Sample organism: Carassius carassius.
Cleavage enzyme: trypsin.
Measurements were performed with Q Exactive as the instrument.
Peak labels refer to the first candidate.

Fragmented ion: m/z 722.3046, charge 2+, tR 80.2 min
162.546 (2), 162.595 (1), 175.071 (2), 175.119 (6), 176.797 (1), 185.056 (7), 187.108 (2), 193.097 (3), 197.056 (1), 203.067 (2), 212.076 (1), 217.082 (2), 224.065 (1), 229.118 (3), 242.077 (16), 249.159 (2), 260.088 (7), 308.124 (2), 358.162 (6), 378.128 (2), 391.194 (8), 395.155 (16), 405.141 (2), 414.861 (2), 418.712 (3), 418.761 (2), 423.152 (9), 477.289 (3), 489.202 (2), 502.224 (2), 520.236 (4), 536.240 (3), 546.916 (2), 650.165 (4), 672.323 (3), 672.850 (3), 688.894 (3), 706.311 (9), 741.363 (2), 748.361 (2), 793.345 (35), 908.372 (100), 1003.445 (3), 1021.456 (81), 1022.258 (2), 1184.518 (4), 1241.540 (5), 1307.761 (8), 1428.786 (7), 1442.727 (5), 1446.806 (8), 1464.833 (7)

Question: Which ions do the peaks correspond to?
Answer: {"175.119": "y_1 +R", "391.194": "y_3 +SE", "520.236": "y_4 +E", "706.311": "y_5 +W", "793.345": "y_6 +S", "908.372": "y_7 +D", "1021.456": "y_8 +I", "1184.518": "y_9 +Y", "1241.540": "y_10 +G", "203.067": "b_2 +DS", "260.088": "b_3 +G", "423.152": "b_4 +Y", "536.240": "b_5 +I", "502.224": "y_4-H2O", "1003.445": "y_8-H2O", "185.056": "b_2-H2O", "242.077": "b_3-H2O", "405.141": "b_4-H2O", "175.071": "a_2", "395.155": "a_4", "217.082": "int(ES)", "229.118": "int(ID)", "308.124": "int(SGY)"}

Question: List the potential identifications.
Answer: DSGYIDSWESER
P(correct): 99%

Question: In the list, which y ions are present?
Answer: y1, y3, y4, y5, y6, y7, y8, y9 and y10.